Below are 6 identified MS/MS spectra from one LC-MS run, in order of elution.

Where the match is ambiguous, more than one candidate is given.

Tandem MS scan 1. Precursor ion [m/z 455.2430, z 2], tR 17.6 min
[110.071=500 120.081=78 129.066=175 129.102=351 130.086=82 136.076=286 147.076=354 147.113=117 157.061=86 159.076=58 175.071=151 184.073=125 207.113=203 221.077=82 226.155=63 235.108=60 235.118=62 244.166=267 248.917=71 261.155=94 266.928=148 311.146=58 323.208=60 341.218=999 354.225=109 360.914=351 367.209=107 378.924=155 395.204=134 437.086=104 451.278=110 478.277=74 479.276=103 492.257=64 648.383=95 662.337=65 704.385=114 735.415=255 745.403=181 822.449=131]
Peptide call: SSSGLHPPK [near certain, 99%]
Molecular formula: C39H64N12O13 | Bonds covered: 7 of 8
Peaks accounted for: {"y1+": 147.113, "y2+": 244.166, "y3+": 341.218, "y4+": 478.277, "y6+": 648.383, "y7+": 735.415, "y8+": 822.449, "b2+": 175.071, "y1-H2O+": 129.102, "y1-NH3+": 130.086, "y2-H2O+": 226.155, "y3-H2O+": 323.208, "b2-H2O+": 157.061, "a2+": 147.076, "internal HP": 235.118, "internal SGLH": 395.204, "imm. H": 110.071}

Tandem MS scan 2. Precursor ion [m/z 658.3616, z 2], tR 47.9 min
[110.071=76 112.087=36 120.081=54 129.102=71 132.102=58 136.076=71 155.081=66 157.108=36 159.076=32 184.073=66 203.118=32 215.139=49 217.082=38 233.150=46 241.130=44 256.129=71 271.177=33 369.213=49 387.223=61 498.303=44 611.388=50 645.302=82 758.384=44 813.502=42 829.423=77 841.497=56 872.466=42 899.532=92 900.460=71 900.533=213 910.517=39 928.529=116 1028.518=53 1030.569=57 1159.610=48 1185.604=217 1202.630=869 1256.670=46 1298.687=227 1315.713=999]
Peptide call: REMVELAAQRL [very likely, 90%]
Molecular formula: C55H98N18O17S | Bonds covered: 9 of 10
Peaks accounted for: {"y1+": 132.102, "y8+": 899.532, "y9+": 1030.569, "y10+": 1159.610, "b5+": 645.302, "b6+": 758.384, "b7+": 829.423, "b8+": 900.460, "b9+": 1028.518, "y2-NH3+": 271.177, "a8+": 872.466, "precursor+": 1315.713, "imm. R-NH3": 112.087}

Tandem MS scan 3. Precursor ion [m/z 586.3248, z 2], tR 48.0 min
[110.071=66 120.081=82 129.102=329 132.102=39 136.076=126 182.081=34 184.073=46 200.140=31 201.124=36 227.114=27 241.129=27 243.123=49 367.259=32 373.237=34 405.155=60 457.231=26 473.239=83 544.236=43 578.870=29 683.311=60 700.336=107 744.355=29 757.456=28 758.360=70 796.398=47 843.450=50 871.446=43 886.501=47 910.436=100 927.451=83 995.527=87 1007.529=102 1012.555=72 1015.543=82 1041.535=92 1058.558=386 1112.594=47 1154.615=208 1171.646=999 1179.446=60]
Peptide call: REEERLNIL [near certain, 99%]
Molecular formula: C49H86N16O17 | Bonds covered: 6 of 8
Peaks accounted for: {"y1+": 132.102, "y6+": 757.456, "y7+": 886.501, "y8+": 1015.543, "b4+": 544.236, "b5+": 700.336, "b5-NH3+": 683.311, "b6-NH3+": 796.398, "b7-NH3+": 910.436, "precursor+": 1171.646}

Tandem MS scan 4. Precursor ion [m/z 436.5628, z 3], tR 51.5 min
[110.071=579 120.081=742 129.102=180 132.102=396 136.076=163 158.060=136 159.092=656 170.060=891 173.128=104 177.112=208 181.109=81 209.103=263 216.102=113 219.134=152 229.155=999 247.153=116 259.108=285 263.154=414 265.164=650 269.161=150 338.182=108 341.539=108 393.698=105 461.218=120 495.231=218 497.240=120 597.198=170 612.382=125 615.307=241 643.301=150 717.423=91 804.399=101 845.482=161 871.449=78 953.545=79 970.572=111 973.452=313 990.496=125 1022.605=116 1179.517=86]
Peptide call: WEFQKRDVSL [near certain, 99%]
Molecular formula: C60H90N16O17 | Bonds covered: 4 of 9
Peaks accounted for: {"y1+": 132.102, "y2+": 219.134, "y6+": 717.423, "y7+": 845.482, "b7-NH3+": 973.452, "imm. F": 120.081, "imm. W": 159.092}

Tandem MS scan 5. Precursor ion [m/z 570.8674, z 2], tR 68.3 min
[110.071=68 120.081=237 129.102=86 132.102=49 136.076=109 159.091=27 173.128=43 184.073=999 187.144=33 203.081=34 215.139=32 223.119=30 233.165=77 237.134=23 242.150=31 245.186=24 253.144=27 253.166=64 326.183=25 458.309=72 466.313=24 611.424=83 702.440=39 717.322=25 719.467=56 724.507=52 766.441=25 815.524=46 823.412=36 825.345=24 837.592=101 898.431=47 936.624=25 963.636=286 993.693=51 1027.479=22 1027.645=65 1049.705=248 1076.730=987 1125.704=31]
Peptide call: M[+15.9949]RLLPRLLL [very likely, 90%]
Molecular formula: C52H97N15O11S | Bonds covered: 6 of 8
Peaks accounted for: {"y1+": 132.102, "y2+": 245.186, "y5+": 611.424, "y6+": 724.507, "y7+": 837.592, "y8+": 993.693, "b4-CH4SO+": 466.313, "b6-CH4SO+": 719.467, "b6-NH3+": 766.441}

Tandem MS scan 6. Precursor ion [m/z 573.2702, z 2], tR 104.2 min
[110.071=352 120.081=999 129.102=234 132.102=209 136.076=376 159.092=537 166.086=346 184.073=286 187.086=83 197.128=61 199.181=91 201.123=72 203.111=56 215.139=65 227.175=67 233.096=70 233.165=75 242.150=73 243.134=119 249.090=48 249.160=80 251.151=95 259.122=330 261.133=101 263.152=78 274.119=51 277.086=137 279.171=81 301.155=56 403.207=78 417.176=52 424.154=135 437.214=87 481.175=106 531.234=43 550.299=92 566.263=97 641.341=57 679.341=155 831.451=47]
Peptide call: M[+15.9949]EFGLSWLF [very likely, 85%]; alternatively M[+15.9949]EFGLSWIF [long shot, 15%]
The I/L forms fit the peaks equally well.
Molecular formula: C56H76N10O14S | Bonds covered: 5 of 8
Peaks accounted for for the leading candidate: {"y1+": 166.086, "y2+": 279.171, "b2+": 277.086, "b3+": 424.154, "b4+": 481.175, "b4-CH4SO+": 417.176, "a2+": 249.090, "imm. F": 120.081, "imm. W": 159.092}

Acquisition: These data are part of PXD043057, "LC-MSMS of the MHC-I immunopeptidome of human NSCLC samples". Species of origin: Homo sapiens. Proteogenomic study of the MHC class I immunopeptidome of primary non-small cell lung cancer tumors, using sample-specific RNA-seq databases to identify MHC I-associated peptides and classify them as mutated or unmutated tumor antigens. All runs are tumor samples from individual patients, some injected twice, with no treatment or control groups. Recorded for this sample: material: lung tumor tissue; clinical group: non-small cell lung carcinoma; extract: MHC class I immunoprecipitation (W6/32), eluted peptides. Protease: none. Instrument = orbitrap.